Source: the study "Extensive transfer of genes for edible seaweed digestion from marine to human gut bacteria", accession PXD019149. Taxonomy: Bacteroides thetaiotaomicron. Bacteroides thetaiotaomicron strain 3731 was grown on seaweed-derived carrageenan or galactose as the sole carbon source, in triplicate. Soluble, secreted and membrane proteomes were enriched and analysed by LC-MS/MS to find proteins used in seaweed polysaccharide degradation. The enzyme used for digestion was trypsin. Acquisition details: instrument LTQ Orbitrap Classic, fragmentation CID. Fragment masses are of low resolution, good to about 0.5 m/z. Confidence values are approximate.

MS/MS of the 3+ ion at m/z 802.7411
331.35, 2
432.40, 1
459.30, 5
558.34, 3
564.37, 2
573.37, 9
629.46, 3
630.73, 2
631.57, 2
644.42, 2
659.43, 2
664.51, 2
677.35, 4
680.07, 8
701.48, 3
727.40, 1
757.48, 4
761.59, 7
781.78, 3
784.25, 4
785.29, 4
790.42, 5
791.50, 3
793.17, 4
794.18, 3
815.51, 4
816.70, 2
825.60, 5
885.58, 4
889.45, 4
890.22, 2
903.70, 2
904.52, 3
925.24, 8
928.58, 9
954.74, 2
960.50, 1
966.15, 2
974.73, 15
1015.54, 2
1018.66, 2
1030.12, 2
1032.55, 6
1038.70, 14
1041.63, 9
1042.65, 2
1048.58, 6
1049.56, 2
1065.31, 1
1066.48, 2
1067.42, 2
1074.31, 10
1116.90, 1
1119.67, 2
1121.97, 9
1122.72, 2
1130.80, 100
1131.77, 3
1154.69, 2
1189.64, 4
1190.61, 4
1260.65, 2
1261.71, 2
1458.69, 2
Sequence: LRAEEQVQDM[Oxidation]AAYQQAVQALK
Certainty: 0.99
Modifications: oxidation on M10 | Elemental formula: C102H168N30O35S | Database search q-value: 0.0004 | Protein's organism: Bacteroides thetaiotaomicron | Neutral mass: 2405.201 Da | Residues whose order the peaks leave open: L1-E5, Q6-A11
Assignments: 459.30 -> y4 | 558.34 -> y5 | 629.46 -> y6 | 757.48 -> y7 | 885.58 -> y8 | 1048.58 -> y9 | 1119.67 -> y10 | 904.52 -> y16^2+ | 644.42 -> b11^2+ | 680.07 -> b12^2+ | 761.59 -> b13^2+ | 825.60 -> b14^2+ | 889.45 -> b15^2+ | 925.24 -> b16^2+ | 974.73 -> b17^2+ | 1038.70 -> b18^2+ | 1074.31 -> b19^2+ | 1130.80 -> b20^2+ | 1041.63 -> a9 | 1121.97 -> b20-18^2+ or b20-17^2+ | 1049.56 -> y9 isotope